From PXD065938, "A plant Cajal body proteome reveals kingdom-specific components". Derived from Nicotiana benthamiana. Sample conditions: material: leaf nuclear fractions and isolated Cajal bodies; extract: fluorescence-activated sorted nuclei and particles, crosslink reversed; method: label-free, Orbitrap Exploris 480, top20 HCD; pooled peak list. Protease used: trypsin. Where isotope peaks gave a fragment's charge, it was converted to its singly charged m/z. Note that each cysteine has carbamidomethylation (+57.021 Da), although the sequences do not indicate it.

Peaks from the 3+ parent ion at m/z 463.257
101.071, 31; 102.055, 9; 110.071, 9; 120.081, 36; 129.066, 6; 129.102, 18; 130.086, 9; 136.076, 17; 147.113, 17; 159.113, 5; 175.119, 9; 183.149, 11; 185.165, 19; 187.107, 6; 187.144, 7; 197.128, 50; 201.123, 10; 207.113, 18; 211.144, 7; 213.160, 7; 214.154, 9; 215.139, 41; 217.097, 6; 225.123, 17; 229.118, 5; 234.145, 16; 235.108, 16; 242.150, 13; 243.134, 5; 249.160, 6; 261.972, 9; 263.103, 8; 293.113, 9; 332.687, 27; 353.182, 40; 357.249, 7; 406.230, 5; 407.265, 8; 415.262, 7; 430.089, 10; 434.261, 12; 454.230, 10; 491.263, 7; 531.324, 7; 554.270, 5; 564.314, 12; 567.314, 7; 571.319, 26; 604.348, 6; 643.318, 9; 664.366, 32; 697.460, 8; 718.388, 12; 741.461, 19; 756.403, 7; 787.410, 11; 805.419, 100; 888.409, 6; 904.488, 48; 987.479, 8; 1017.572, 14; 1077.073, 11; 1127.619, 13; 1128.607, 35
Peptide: ELQLVSFHTVSK 99%
Mods: none; Elemental formula: C63H102N16O19; Theoretical neutral mass: 1386.7507 Da; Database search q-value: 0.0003; Measured neutral mass: 1386.749 Da; Residues the ladder does not order: E1-L2, T9-V10
Peak assignments: 101.071 is imm. Q, 102.055 is a1, 110.071 is imm. H, 120.081 is imm. F, 129.102 is y1-18, 130.086 is y1-17, 147.113 is y1, 159.113 is int(VS-28), 185.165 is int(LV-28), 187.107 is int(VS), 201.123 is int(TV), 207.113 is int(SF-28), 213.160 is int(LV), 214.154 is int(LQ-28), 215.139 is a2, 217.097 is int(SF-18), 225.123 is b2-18, 234.145 is y2, 235.108 is int(SF), 242.150 is int(LQ), 243.134 is b2, 353.182 is b3-18, 434.261 is y4, 564.314 is y10-18^2+, 571.319 is y5, 718.388 is y6, 787.410 is y7-18, 805.419 is y7, 904.488 is y8, 1017.572 is y9, 1127.619 is y10-18, 1128.607 is y10-17